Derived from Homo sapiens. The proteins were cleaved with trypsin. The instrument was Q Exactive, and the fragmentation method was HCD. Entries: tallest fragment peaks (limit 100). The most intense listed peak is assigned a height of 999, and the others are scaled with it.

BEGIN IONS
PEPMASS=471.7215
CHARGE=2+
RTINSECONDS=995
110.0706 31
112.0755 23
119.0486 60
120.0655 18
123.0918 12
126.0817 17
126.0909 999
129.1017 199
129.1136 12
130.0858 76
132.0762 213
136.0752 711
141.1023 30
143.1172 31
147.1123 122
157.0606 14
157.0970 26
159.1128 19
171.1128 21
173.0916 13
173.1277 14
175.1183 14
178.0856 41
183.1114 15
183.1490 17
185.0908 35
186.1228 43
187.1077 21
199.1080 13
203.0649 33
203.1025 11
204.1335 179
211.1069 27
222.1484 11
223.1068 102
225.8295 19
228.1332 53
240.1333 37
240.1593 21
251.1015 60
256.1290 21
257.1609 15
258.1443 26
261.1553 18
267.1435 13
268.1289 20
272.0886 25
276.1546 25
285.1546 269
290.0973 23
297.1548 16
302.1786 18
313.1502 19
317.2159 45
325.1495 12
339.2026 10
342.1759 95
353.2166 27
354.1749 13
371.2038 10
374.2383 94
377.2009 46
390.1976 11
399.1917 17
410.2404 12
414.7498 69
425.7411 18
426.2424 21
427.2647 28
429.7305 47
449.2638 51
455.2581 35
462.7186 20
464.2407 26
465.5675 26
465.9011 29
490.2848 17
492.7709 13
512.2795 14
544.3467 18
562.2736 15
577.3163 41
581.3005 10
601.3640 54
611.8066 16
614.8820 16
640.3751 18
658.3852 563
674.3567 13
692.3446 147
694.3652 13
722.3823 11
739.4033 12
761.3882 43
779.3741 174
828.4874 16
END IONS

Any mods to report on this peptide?
No modification to report.

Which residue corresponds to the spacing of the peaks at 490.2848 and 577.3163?
The match is serine (S): gap 87.0315, residue mass 87.0320.

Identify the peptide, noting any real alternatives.
YSDSLTEK
Confidence: 99%
Next best: -

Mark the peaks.
Y immonium (136.08), y_1-H2O+ (129.10), y_7+ (779.37), y_6+ (692.34), y_1+ (147.11), a_2+ (223.11), y_1-NH3+ (130.09), b_2+ (251.10), y_3+ (377.20), y_5+ (577.32), y_2-H2O+ (258.14), int SDS-H2O (272.09), y_2+ (276.15), int SDS (290.10), p-H2O++ (462.72), y_4+ (490.28)

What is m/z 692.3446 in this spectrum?
The peak at m/z 692.3446 is assigned to y_6+, which represents the last 6 residues (DSLTEK), charge 1+.

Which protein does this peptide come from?
SWI/SNF-related matrix-associated actin-dependent regulator of chromatin subfamily A member 4 (SMARCA4, P51532), residues 1379 to 1386.